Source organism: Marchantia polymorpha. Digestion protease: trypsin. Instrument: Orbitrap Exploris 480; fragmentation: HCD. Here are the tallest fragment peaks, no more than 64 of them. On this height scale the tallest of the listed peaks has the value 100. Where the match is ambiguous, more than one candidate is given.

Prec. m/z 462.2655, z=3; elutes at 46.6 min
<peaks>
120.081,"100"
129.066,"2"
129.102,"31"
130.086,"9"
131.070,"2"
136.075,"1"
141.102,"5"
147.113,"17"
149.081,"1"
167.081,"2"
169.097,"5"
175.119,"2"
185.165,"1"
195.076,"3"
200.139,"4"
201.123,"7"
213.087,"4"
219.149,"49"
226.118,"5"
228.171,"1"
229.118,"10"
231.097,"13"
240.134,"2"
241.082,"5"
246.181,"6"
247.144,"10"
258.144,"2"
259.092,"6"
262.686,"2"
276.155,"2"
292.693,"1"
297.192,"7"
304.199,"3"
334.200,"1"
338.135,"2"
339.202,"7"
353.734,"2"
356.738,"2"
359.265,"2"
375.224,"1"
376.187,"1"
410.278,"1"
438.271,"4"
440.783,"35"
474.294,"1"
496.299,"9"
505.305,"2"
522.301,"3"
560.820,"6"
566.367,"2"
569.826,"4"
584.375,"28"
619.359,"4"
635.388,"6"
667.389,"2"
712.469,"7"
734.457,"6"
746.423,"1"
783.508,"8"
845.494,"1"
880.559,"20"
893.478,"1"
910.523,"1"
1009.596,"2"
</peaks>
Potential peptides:
1. FVEEPAKPQIVK	very strong, 99%
Modifications: none
Precursor error: -1.1 ppm
Intensity explained: 89%
Cleavages seen: 10 of 11
Neutral mass: 1383.775 Da
Peak identities: immonium F at 120.081, a2 at 219.149, y8++ at 440.783, y1-H2O at 129.102, y5 at 584.375, y8 at 880.559, y1 at 147.113, int. EE-CO at 231.097, b2 at 247.144, int. VE at 229.118, y1-NH3 at 130.086, y9-H2O++ at 496.299, y7 at 783.508, int. PAK at 297.192, int. PQI at 339.202, int. VE-CO at 201.123, y6 at 712.469, int. EE at 259.092, y10-H2O++ at 560.820, int. PAKPQI at 635.388, y2 at 246.181, int. EE-H2O at 241.082, int. PQ at 226.118, int. PA at 169.097, int. PA-CO at 141.102, int. AK at 200.139, int. PQIV at 438.271, y10++ at 569.826, y11++ at 619.359, int. PAKPQ at 522.301, y9 at 1009.596, y3 at 359.265, y6++ at 356.738, y9++ at 505.305, y2-H2O at 228.171, y5++ at 292.693, b3 at 376.187